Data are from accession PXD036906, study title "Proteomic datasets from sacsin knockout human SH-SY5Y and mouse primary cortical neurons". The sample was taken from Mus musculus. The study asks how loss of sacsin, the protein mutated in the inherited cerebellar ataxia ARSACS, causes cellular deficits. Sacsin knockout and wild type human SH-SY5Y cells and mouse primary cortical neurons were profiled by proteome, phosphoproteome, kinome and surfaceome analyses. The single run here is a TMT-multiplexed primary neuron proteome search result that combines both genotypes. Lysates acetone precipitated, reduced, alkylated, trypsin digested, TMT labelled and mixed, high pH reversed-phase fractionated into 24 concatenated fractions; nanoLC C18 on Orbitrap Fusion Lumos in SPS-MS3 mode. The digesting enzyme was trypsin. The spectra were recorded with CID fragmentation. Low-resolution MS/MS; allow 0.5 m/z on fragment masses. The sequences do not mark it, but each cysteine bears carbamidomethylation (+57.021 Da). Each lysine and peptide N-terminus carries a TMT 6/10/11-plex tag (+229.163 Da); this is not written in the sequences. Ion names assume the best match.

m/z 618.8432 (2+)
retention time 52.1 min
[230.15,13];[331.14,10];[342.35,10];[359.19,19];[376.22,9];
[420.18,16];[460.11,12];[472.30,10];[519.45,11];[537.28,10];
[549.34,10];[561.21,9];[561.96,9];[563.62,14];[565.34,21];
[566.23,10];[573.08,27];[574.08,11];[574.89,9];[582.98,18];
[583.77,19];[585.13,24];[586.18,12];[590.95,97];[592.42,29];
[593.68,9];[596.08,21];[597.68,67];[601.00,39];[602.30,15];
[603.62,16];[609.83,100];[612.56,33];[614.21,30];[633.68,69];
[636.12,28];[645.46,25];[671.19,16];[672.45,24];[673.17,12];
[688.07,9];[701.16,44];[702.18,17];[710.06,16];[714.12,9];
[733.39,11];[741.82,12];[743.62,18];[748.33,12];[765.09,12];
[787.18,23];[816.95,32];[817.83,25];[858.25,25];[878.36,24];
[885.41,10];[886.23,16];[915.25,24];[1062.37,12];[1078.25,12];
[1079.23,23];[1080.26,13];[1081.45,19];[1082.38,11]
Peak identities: precursor-H2O++ 609.83 | b3+ 601.00 | y6+ 636.12 | a3+ 573.08 | b6+ 858.25 | b7+ 915.25 | y8+ 878.36 | b5+ 787.18 | y7+ 765.09 | b8+ 1062.37 | b4+ 688.07
What it could be:
1. ELESVAGFR [confident]
Mods: only the fixed ones; Mass error: +0.4 ppm; Bonds covered: 8 of 8; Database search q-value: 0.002; Organism: Mus musculus; Precursor neutral mass: 1235.672 Da; Order not shown by the fragments: none